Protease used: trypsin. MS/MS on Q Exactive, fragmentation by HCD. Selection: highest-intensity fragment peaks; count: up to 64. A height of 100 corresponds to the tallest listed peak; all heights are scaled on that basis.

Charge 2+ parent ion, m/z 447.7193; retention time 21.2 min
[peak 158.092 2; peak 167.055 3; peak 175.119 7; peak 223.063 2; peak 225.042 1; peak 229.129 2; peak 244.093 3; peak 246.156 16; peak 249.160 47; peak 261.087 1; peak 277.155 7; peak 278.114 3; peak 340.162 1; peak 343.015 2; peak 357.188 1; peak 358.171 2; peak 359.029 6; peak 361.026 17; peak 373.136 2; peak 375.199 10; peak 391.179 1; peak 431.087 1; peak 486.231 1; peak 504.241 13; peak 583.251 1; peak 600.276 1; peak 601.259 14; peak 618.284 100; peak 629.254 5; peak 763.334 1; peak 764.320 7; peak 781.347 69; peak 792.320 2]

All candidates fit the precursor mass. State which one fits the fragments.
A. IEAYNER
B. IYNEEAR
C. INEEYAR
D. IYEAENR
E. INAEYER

It's B: IYNEEAR. Matches among the b and y ions: 3 for A, 8 for B, 4 for C, 5 for D and 3 for E.

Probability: 99%
What each peak is: 618.284: y5, 781.347: y6, 249.160: a2, 246.156: y2, 601.259: y5-NH3, 504.241: y4, 375.199: y3, 277.155: b2, 175.119: y1, 764.320: y6-NH3, 244.093: int. NE, 278.114: int. YN, 373.136: int. NEE, 158.092: y1-NH3, 229.129: y2-NH3, 358.171: y3-NH3, 391.179: y6 2+, 486.231: y4-H2O, 763.334: y6-H2O, 600.276: y5-H2O, 357.188: y3-H2O